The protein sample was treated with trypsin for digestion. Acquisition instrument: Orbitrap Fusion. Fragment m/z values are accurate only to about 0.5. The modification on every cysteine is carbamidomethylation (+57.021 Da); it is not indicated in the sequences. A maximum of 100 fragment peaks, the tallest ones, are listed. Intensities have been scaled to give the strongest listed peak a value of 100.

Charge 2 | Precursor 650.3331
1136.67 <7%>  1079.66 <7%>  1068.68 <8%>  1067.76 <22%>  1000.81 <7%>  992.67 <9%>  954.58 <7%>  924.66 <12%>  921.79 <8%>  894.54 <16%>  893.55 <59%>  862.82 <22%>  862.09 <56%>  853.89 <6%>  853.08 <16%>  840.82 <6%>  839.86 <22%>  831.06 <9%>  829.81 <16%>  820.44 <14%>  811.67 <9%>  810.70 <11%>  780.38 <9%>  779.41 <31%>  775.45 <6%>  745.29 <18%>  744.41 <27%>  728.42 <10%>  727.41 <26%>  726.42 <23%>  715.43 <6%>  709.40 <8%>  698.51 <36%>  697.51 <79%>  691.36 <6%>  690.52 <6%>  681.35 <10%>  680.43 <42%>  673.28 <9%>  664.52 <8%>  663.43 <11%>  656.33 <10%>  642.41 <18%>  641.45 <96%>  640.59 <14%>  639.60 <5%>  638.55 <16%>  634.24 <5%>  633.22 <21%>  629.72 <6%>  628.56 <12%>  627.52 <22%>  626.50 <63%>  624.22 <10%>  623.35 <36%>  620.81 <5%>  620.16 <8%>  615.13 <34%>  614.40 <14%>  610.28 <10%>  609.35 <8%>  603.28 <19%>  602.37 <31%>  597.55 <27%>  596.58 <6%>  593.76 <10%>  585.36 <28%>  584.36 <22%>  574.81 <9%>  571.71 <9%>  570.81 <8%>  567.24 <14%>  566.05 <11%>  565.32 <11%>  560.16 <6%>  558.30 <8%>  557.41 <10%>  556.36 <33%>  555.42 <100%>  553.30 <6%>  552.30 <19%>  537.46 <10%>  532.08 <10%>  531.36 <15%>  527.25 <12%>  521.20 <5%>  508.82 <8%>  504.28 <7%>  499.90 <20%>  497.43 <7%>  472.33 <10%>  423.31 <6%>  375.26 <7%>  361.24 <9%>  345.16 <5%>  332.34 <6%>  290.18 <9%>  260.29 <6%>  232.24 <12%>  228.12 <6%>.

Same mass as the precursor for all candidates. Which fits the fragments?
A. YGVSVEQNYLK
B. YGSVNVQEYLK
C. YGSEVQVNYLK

YGSVNVQEYLK, option B. Match counts for b and y ions: 6 for A, 11 for B and 7 for C.

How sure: 99%
Interpreted peaks: y2 +LK = 260.29, y3 +Y = 423.31, y4 +E = 552.30, y5 +Q = 680.43, y6 +V = 779.41, y7 +N = 893.55, y8 +V = 992.67, y9 +S = 1079.66, b5 = 521.20, y5-NH3 = 663.43, b3-H2O = 290.18, b5-NH3 = 504.28, b6-H2O = 602.37, precursor-H2O²⁺ = 641.45, y4+i = 553.30, y5+i = 681.35, y6+i = 780.38, y7+i = 894.54